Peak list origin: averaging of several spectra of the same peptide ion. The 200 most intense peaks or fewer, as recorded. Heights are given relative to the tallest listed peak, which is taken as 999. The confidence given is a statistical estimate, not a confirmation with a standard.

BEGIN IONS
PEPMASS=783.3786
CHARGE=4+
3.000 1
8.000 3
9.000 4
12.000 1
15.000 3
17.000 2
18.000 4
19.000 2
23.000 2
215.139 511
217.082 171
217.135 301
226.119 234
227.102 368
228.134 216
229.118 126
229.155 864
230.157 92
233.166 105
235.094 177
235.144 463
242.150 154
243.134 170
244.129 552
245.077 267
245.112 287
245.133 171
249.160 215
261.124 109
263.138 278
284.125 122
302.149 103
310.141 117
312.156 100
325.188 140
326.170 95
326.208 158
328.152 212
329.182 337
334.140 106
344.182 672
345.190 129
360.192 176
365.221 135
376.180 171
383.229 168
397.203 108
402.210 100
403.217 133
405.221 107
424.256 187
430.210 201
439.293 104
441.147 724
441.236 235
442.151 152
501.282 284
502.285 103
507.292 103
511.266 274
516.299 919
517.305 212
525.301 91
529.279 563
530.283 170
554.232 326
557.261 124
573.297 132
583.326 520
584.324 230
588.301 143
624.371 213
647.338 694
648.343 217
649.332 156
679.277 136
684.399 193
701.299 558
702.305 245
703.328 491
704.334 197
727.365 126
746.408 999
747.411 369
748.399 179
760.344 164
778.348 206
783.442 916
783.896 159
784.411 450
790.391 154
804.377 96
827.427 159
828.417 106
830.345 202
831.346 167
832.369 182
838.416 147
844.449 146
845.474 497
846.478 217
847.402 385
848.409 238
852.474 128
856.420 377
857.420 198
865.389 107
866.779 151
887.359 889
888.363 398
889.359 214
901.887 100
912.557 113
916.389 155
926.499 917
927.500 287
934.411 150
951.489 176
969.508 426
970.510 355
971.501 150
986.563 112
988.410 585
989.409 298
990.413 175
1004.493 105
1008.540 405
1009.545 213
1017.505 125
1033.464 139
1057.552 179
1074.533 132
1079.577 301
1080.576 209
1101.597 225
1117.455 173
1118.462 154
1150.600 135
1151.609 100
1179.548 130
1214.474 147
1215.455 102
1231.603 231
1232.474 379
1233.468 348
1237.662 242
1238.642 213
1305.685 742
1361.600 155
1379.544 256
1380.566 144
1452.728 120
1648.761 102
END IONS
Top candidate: MMLTDSVSSVQIEDAASQSAAYVVMPMRL (secure)
PTMs: none; Formula: C132H220N34O45S4; From protein: Beta sliding clamp (dnaN, P0A988); Residues: 338-366; Organism: Escherichia coli
Annotated peaks: 746.408 (y6), 516.299 (y4), 647.338 (y5), 845.474 (y7), 1008.540 (y8), 747.411 (y6 iso1), 1079.577 (y9), 245.077 (b2-H2O), 1237.662 (y11), 648.343 (y5 iso1), 846.478 (y7 iso1), 1009.545 (y8 iso1), 517.305 (y4 iso1), 1080.576 (y9 iso1), 778.348 (b7), 235.094 (a2), 376.180 (b3), 760.344 (b7-H2O), 934.411 (b9-H2O), 1033.464 (b10-H2O), 679.277 (b6), 1150.600 (y10), 1179.548 (b11), 1452.728 (y13), 865.389 (b8), 405.221 (int(AAYV)), 402.210 (y3-NH3), 1151.609 (y10 iso1)

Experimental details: Sample origin: Escherichia coli. Fragmentation | HCD.